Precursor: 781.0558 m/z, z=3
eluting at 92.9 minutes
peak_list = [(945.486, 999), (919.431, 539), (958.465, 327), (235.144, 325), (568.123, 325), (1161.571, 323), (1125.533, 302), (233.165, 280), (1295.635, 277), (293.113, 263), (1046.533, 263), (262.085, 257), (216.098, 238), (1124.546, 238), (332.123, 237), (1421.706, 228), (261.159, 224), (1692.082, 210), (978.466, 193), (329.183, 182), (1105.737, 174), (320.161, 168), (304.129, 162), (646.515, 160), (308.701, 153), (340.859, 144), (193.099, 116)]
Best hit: EGYESQIIFLDTPGLHHQEK
How sure: possible
Peak labels: [(329.183, "internal SQI"), (332.123, "b3-H2O"), (945.486, "y8"), (1046.533, "y9"), (1161.571, "y10"), (1295.635, "b11"), (1421.706, "y12")]

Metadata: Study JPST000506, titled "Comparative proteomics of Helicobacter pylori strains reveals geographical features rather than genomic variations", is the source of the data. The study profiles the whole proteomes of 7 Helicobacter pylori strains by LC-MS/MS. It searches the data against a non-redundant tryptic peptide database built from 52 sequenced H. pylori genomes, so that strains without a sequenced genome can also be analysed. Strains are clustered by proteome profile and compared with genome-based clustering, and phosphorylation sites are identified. Experimental condition: organism: Helicobacter pylori. Digestion: trypsin.